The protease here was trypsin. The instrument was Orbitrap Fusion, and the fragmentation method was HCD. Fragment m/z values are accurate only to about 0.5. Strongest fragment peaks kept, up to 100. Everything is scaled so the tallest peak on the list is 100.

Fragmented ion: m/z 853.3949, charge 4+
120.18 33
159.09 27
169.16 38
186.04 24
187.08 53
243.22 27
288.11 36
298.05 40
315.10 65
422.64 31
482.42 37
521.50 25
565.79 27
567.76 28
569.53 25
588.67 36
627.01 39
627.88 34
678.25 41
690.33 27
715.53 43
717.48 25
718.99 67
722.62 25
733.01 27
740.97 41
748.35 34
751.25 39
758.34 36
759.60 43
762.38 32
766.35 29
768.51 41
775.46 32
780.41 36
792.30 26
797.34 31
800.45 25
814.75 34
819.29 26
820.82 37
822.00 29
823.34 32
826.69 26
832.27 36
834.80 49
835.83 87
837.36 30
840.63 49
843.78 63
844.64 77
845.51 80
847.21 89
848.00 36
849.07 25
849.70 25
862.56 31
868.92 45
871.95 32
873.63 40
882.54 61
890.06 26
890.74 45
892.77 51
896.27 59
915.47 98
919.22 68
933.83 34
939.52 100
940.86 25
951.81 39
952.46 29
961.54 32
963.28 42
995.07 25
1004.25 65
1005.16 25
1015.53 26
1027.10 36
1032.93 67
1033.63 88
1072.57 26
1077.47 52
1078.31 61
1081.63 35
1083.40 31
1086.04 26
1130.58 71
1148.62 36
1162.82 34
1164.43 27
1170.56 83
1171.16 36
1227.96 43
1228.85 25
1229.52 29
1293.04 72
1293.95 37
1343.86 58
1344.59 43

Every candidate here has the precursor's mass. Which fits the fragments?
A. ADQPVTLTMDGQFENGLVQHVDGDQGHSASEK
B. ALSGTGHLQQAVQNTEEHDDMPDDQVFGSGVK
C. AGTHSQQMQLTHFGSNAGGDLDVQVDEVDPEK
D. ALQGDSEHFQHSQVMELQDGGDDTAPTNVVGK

The answer is A.

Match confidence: very high
Ions assigned: 521.50 y5, 715.53 y7, 1015.53 y10, 1130.58 y11, 1229.52 y12, 882.54 y17^2, 939.52 y18^2, 627.01 y18^3, 1004.25 y19^2, 1077.47 y20^2, 718.99 y20^3, 1227.96 y23^2, 1293.04 y24^2, 1343.86 y25^2, 896.27 y25^3, 187.08 b2, 315.10 b3, 1072.57 b10, 159.09 a2, 120.18 F immonium